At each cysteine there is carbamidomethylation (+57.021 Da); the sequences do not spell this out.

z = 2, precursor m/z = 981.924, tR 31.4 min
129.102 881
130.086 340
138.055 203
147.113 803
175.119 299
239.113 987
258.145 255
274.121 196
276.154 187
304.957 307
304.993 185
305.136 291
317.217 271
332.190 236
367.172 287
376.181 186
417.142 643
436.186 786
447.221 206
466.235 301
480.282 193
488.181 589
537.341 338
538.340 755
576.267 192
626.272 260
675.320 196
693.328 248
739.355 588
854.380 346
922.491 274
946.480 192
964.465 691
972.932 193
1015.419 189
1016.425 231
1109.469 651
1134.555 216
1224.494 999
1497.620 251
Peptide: HTQVCIN[+0.9840]GQCAGSICEK
Confidence in the match: 99%
Alternatives: none close
PTMs: deamidation on N7; Chemical formula: C77H127N25O29S3; Monoisotopic mass: 1961.8394 Da; Matched intensity: 57%; Backbone bonds with an ion: 10 of 16; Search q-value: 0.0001; Observed mass: 1961.833 Da; Order not shown by the fragments: H1-T2, G8-A11, G12-I14
Assignments:
* 147.113 = y1
* 276.154 = y2
* 436.186 = y3
* 693.328 = y6
* 1109.469 = y10
* 1224.494 = y11
* 1497.620 = y13
* 239.113 = b2
* 367.172 = b3
* 466.235 = b4
* 626.272 = b5
* 739.355 = b6
* 854.380 = b7
* 129.102 = y1-H2O
* 130.086 = y1-NH3
* 258.145 = y2-H2O
* 675.320 = y6-H2O
* 972.932 = parent-H2O^2
* 274.121 = internal CI

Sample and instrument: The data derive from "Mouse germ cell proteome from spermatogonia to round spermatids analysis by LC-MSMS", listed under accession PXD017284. This one is from Mus musculus. Conditions of this sample: material: male germ cells; fraction: fraction 1. The protease used was trypsin. Spectra were acquired by HCD fragmentation; the instrument was Q Exactive HF.